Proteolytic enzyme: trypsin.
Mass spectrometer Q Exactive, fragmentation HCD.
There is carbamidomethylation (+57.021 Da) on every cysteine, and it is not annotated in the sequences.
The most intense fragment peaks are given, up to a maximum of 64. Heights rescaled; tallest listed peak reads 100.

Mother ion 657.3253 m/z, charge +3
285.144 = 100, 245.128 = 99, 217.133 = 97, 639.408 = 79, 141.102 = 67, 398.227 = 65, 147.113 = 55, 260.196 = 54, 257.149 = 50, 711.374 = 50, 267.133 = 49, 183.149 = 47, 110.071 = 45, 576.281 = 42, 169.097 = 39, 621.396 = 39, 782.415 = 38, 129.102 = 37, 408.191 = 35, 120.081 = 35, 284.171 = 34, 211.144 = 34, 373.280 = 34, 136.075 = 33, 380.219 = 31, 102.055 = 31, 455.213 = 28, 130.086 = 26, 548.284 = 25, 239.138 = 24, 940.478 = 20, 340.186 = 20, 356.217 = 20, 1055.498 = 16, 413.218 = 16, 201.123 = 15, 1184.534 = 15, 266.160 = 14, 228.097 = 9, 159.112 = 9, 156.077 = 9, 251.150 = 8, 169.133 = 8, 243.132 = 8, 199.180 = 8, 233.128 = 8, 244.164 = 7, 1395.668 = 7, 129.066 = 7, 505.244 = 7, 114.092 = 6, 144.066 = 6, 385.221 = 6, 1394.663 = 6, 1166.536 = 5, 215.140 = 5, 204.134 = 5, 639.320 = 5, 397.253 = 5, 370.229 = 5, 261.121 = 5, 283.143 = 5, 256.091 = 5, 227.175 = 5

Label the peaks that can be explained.
102.055 E immonium, 110.071 H immonium, 120.081 F immonium, 129.102 y_1-H2O, 130.086 y_1-NH3, 136.075 Y immonium, 141.102 a_2, 147.113 y_1, 169.097 b_2, 266.160 y_2-H2O, 284.171 y_2, 340.186 PLE internal, 385.221 a_4, 397.253 y_3, 408.191 PFY internal, 413.218 b_4, 455.213 PLED internal, 505.244 PFYP internal, 548.284 a_5, 576.281 b_5, 711.374 y_6, 782.415 y_7, 940.478 y_9, 1055.498 y_10, 1166.536 y_11-H2O, 1184.534 y_11

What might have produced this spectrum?
1. PAPFYPLEDGTAGEQLHK (0.99)

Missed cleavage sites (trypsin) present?
There are none.

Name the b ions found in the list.
b2, b4 and b5.

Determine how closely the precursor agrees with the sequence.
We calculate m/z 657.3267, so the error is -2.1 ppm.

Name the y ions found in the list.
y1, y2, y3, y6, y7, y9, y10 and y11.